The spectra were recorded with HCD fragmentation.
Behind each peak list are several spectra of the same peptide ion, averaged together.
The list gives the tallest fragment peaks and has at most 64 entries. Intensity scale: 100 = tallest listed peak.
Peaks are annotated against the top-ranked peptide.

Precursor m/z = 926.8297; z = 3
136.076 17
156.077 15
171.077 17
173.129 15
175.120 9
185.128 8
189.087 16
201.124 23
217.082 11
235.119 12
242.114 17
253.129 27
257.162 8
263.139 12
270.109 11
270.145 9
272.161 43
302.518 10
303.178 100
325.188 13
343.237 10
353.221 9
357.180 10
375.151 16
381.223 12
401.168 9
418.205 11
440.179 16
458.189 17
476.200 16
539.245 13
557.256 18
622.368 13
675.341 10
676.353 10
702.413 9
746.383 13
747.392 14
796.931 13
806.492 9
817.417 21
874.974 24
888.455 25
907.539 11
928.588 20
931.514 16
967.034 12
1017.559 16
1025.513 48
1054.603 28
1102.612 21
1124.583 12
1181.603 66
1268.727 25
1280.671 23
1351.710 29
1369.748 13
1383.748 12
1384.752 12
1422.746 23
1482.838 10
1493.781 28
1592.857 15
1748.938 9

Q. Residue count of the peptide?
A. 30 amino acid residues.

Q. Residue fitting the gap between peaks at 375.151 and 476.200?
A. A gap of 101.049 fits threonine (T), residue mass 101.048.

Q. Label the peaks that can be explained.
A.
171.077,b(2)-H2O
173.129,int TV-CO
175.120,y(1)
185.128,int AL
189.087,b(2)
201.124,int TV
217.082,int DT
242.114,b(3)-H2O
272.161,int GLT
303.178,y(2)
375.151,b(4)
418.205,y(3)
458.189,b(5)-H2O
476.200,b(5)
557.256,b(6)-H2O
675.341,y(6)
676.353,y(14)^2
746.383,y(7)
747.392,y(16)^2
796.931,y(17)^2
817.417,y(8)
874.974,y(19)^2
888.455,y(9)
931.514,y(20)^2
967.034,y(21)^2
1017.559,y(22)^2
1025.513,y(10)
1102.612,y(24)^2
1124.583,y(11)
1181.603,y(12)
1280.671,y(13)
1351.710,y(14)
1422.746,y(15)
1493.781,y(16)
1592.857,y(17)
1748.938,y(19)

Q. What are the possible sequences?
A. STADTVGLTALGVVAAAVGVHAAASAVDQR, very high, 99%